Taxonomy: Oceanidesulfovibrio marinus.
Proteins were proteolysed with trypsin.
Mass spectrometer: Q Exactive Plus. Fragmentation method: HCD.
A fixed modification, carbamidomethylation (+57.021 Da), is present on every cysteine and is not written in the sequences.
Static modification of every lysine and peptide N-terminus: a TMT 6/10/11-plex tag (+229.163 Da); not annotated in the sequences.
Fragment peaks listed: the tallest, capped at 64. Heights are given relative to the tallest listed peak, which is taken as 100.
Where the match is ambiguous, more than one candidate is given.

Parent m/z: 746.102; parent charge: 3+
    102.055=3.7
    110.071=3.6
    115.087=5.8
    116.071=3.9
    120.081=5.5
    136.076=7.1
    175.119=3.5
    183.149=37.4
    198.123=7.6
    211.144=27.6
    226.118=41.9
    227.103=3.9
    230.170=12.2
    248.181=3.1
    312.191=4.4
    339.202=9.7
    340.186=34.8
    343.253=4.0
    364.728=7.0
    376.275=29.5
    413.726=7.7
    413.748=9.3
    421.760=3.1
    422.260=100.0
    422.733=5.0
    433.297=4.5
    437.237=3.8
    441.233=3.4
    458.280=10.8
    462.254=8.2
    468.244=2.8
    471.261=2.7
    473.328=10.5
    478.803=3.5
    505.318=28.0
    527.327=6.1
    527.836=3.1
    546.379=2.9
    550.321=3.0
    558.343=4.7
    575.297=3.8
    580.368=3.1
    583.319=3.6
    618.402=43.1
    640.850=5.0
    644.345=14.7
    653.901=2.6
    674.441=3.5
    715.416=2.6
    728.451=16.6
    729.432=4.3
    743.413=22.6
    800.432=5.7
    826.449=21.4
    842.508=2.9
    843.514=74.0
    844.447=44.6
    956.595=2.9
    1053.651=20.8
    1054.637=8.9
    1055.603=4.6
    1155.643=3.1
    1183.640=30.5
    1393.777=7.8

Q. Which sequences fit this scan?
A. IN(deam)GEVTPLEPLPQLEK (confident)

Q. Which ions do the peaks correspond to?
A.
  422.260 y5²⁺
  843.514 y5
  618.402 y3
  226.118 PQ internal
  183.149 PL-CO internal
  340.186 PLE internal
  1183.640 b9
  376.275 y1
  505.318 y2
  211.144 PL internal
  743.413 b5
  826.449 b6-H2O
  1053.651 y7
  728.451 y4-H2O
  644.345 b4
  230.170 intact tag
  458.280 b2
  339.202 LPQ internal
  413.748 y5-NH3²⁺
  1393.777 b11
  198.123 PQ-CO internal
  364.728 y4-H2O²⁺
  527.327 y7²⁺
  312.191 TPL internal
  729.432 y4-NH3
  343.253 b1
  227.103 EP internal
  437.237 PLEP internal
  102.055 imm E
  478.803 y6²⁺
  441.233 TPLE internal
  1155.643 a9
  550.321 PLEPL internal
  956.595 y6
  468.244 PQLE internal
  715.416 a5

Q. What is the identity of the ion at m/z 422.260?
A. The peak at m/z 422.260 belongs to y5²⁺, i.e. the last 5 residues (PQLEK), charge 2+.